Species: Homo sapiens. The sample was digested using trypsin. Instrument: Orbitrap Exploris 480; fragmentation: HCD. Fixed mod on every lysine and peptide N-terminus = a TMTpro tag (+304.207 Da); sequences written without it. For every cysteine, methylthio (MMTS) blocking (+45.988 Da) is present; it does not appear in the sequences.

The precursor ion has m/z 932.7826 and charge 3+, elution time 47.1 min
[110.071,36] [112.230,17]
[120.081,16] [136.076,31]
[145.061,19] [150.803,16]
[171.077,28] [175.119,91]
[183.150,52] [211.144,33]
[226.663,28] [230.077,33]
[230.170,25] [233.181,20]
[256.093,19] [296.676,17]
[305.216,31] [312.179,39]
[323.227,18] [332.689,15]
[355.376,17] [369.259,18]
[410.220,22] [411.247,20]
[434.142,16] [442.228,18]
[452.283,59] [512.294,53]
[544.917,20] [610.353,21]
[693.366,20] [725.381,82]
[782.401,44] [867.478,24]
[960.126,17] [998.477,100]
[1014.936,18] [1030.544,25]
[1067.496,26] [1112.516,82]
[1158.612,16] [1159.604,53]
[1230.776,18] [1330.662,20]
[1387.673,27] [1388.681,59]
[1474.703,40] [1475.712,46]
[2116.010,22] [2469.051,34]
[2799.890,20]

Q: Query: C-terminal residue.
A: Arginine [R].

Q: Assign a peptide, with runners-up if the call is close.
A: FGTDGTDNPLSGGDQYQNITVHR [99%]

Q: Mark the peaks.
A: 998.48 [b7]; 175.12 [y1]; 725.38 [b4]; 1112.52 [b8]; 452.28 [b1]; 512.29 [y4]; 183.15 [internal PL-CO]; 1475.71 [y13 13C]; 782.40 [b5]; 1474.70 [y13]; 312.18 [y2]; 110.07 [immonium H]; 230.08 [internal DN]; 211.14 [internal PL]; 136.08 [immonium Y]; 305.22 [intact tag]; 1387.67 [y12]; 1030.54 [y8]; 867.48 [y7]; 610.35 [b3]; 1330.66 [y11]; 411.25 [y3]; 145.06 [internal SG]; 1158.61 [y9]; 120.08 [immonium F]

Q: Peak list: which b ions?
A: b1, b3, b4, b5, b7 and b8.

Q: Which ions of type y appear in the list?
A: y1, y2, y3, y4, y7, y8, y9, y11, y12 and y13.